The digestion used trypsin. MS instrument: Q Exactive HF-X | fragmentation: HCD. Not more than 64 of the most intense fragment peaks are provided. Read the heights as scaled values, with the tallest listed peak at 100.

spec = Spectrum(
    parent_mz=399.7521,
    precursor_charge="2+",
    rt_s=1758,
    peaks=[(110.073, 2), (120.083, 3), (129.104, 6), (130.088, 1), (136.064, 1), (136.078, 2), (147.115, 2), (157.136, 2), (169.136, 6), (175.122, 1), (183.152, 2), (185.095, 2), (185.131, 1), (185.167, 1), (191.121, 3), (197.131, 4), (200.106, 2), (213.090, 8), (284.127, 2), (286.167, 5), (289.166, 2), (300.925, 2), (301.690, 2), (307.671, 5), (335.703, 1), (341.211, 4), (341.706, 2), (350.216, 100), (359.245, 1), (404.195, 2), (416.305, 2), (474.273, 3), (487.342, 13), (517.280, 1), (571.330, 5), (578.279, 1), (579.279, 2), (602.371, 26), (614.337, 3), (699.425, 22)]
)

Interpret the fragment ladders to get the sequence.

Precursor record: m/z 399.7521 | charge 2+ | neutral mass 797.490 Da.

From a start of water plus a proton (19.018), the y ions read from the C-terminal end:
y1 147.115: +128.097 = K
y3 416.305: +269.190 = tentatively L/I + R, order unknown
y4 487.342: +71.037 = A
y5 602.371: +115.029 = D
y6 699.425: +97.054 = P
Remaining mass between the last y ion and MH+: 99.07 = V

These steps get as far as VPDA[269.190 Da]K, leaving the gaps open.

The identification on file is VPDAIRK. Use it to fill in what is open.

IR accounts for the 269.190 gap (calc. 269.185).
Calculated mass 797.476 Da; observed 797.490 Da.

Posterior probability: 99%
What each peak is: y1-18 at 129.104 | y1-17 at 130.088 | y1 at 147.115 | AI-28 internal at 157.136 | a2 at 169.136 | PD-28 internal at 185.095 | AI internal at 185.131 | b2 at 197.131 | PD internal at 213.090 | PDA internal at 284.127 | y5^2 at 301.690 | y6-18^2 at 341.211 | y6-17^2 at 341.706 | y6^2 at 350.216 | y3 at 416.305 | y4 at 487.342 | y5 at 602.371 | y6 at 699.425